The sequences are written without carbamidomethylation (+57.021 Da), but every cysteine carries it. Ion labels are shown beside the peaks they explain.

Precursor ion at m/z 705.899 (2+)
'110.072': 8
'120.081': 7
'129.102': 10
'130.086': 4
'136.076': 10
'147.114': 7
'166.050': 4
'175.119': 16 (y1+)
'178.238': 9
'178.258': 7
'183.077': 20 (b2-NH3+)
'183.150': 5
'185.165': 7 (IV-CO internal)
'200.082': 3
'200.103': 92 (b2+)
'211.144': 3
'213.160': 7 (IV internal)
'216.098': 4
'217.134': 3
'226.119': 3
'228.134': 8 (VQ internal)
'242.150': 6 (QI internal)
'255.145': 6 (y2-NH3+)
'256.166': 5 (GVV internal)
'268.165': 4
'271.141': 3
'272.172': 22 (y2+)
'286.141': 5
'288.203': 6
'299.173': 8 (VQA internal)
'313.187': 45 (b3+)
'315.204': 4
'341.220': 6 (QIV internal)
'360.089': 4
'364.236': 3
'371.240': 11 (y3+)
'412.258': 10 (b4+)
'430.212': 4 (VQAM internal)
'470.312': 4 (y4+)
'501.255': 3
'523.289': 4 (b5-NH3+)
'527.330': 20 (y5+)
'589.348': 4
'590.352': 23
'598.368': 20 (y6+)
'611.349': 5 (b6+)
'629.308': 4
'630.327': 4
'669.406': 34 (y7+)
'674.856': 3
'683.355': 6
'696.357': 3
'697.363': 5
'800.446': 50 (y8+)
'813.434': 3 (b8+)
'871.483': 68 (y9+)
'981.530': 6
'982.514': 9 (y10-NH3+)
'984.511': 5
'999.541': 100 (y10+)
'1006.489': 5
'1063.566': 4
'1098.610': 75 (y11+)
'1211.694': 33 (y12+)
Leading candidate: AQIVQAMAAGVVPR, probability 0.99
Modifications: none
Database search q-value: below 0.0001
Observed mass: 1409.783 Da

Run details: This sample is of Moorella thermoacetica ATCC 39073 origin. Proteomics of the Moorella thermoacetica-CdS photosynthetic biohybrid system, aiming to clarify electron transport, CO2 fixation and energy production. The digestion used trypsin. The peptide ions were fragmented by HCD; the mass spectrometer was Orbitrap Fusion Lumos.